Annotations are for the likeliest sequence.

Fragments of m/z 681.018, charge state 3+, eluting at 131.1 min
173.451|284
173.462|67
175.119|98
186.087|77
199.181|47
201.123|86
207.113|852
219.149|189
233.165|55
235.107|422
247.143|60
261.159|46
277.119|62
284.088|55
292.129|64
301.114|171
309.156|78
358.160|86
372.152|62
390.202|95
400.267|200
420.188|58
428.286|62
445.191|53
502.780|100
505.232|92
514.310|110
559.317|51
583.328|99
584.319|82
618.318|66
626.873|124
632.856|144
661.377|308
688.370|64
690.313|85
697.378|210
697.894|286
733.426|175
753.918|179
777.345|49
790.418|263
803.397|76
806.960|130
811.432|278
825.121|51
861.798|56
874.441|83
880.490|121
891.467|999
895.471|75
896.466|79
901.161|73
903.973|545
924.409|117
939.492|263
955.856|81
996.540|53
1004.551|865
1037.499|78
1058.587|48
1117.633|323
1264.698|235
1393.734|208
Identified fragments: 175.119 -> y1+ | 400.267 -> y3+ | 514.310 -> y4+ | 661.377 -> y5+ | 790.418 -> y6+ | 891.467 -> y7+ | 1004.551 -> y8+ | 502.780 -> y8++ | 1117.633 -> y9+ | 559.317 -> y9++ | 1264.698 -> y10+ | 632.856 -> y10++ | 1393.734 -> y11+ | 697.378 -> y11++ | 753.918 -> y12++ | 811.432 -> y13++ | 903.973 -> y15++ | 939.492 -> y16++ | 235.107 -> b2+ | 292.129 -> b3+ | 420.188 -> b4+ | 777.345 -> b7+ | 924.409 -> b8+ | 1037.499 -> b9+ | 874.441 -> y7-NH3+ | 688.370 -> y11-H2O++ | 207.113 -> a2+ | 186.087 -> internal GQ | 233.165 -> internal FI-CO | 261.159 -> internal FI | 277.119 -> internal EF | 301.114 -> internal GQD | 358.160 -> internal DIE | 372.152 -> internal AGQD | 390.202 -> internal IEF | 505.232 -> internal DIEF
Interpretation: YAGQDIEFIITEFNPKR
Posterior probability: 99%
Mods: none
Chemical formula: C94H141N23O28
Bond coverage: 15 of 16
Protein's organism: [Clostridium] asparagiforme
Precursor neutral mass: 2040.032 Da

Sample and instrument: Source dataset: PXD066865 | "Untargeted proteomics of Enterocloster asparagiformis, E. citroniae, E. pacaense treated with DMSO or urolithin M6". Protease: trypsin. Acquisition instrument: Orbitrap Fusion.